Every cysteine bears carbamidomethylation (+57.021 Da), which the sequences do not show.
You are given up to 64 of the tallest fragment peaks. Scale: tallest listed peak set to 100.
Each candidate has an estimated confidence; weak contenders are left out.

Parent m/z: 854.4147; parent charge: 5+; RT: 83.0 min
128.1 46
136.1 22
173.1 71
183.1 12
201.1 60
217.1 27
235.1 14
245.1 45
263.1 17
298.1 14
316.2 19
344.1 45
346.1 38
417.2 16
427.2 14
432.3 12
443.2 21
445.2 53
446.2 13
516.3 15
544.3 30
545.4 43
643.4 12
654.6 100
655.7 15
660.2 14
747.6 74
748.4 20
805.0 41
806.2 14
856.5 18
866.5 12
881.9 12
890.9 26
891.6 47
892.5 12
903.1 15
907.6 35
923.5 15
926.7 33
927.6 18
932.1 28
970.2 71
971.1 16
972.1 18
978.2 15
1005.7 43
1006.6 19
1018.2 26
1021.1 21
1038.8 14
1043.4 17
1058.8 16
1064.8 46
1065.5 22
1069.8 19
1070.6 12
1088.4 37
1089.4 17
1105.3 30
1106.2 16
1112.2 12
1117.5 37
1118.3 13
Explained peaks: 136.1 = imm Y, 173.1 = a2, 183.1 = b2-H2O, 201.1 = b2, 298.1 = b3-H2O, 316.2 = b3, 417.2 = a4, 427.2 = b4-H2O, 432.3 = y4, 445.2 = b4, 446.2 = b4 13C, 516.3 = a5, 544.3 = b5, 545.4 = y5, 643.4 = b6, 654.6 = y11++, 747.6 = y13++, 805.0 = y14++, 926.7 = y17++, 970.2 = y18++, 978.2 = y27+++, 1005.7 = y19++, 1021.1 = y28+++, 1064.8 = y29+++, 1069.8 = y20++, 1088.4 = y30+++, 1105.3 = y21++, 1117.5 = y31+++
Top candidate: VTDEVVYLSAMEEQKHTVAQASAATDADNRFTEDLVSAR
Probability correct: 0.99
Modified residues: none
Calculated mass: 4267.0339 Da
Matched intensity: 56%
Protein: DNA-directed RNA polymerase subunit beta (rpoB, A0ABU5LLR7)
Position in protein: 618-656

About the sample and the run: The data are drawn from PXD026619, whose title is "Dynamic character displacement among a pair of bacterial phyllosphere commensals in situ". Species listed for the study: Rhizobium sp. Leaf68 and Sphingomonas sp. Leaf257. Proteins were proteolysed with trypsin. Measured on Orbitrap Fusion (HCD). MS2 resolution: low (0.5 m/z tolerance).